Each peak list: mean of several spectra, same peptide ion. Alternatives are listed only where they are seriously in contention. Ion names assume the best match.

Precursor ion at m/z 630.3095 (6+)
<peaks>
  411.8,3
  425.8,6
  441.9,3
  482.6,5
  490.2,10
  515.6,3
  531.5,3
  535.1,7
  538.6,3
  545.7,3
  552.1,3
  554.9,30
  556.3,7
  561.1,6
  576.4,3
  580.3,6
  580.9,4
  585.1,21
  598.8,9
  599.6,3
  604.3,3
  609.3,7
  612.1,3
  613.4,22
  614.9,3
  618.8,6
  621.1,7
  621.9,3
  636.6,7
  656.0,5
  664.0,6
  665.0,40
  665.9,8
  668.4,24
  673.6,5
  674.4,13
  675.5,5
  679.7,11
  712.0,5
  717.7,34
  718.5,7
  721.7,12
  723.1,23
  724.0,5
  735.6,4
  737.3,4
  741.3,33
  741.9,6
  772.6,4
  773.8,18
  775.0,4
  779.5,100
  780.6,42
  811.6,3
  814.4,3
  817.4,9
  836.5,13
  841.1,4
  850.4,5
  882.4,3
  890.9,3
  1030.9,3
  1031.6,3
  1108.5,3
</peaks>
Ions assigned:
mz,ion
882.4,y7
674.4,y11++
723.1,y12++ +P
679.7,y17+++
717.7,y18+++ +N
741.3,y19+++ +A
817.4,y21+++ +LD
836.5,y22+++ +G
737.3,b6
850.4,b7 +I
490.2,b8++ +E
1108.5,b9 +E
554.9,b9++
665.0,b11++ +YG
721.7,b12++ +L
Possible sequences:
1) THVHDFIEEYGLDANELIHVPSIQHPGHWETR - 99%
Modified residues: none
Molecular formula: C170H246N48O51
Calculated monoisotopic mass: 3775.8132 Da
Source protein: Probable sulfite reductase [NADPH] flavoprotein component (SPCC584.01c, Q09878)
Residues: 673-704
Species: Schizosaccharomyces pombe

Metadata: The sample originates from Schizosaccharomyces pombe. Fragmentation method: CID. Fragment tolerance: 0.5 m/z.